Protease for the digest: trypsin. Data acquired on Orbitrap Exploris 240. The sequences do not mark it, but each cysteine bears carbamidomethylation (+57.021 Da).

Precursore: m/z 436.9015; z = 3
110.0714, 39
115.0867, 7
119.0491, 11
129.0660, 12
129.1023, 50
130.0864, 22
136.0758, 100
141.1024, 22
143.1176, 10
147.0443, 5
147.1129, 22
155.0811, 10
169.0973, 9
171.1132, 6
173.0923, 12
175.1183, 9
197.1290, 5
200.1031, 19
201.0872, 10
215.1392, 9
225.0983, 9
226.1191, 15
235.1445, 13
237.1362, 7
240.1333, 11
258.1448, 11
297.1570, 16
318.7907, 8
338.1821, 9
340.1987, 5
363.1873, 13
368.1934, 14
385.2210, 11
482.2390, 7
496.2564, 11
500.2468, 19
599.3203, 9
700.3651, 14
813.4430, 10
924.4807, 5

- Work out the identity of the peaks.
  imm(H) at 110.07, int(AG) at 129.07, y1-H2O at 129.10, y1-NH3 at 130.09, a2 at 141.10, y1 at 147.11, b2 at 169.10, y3-H2O 2+ at 173.09, int(LT-H2O) at 197.13, int(AQ) at 200.10, int(LT) at 215.14, int(HS) at 225.10, b3 at 226.12, int(VH) at 237.14, y2-H2O at 258.14, b4 at 297.16, int(TVH) at 338.18, a5 at 340.20, y3 at 363.19, b5 at 368.19, y4-H2O at 482.24, b6 at 496.26, y4 at 500.25, y5 at 599.32, y6 at 700.37, y7 at 813.44, y8-NH3 at 924.48

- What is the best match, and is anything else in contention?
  {"PAGAAQLTVHSEK": "90%", "RVESEVLASYR": "5%"}

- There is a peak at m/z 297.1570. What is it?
  The peak at m/z 297.1570 is the ion b4, which here means the first 4 residues (PAGA), charge 1+.

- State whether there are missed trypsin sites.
  Missed cleavages: none.

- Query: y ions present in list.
  y1, y3, y4, y5, y6 and y7.

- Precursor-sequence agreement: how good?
  m/z (calc) = 436.9017; error = -0.5 ppm.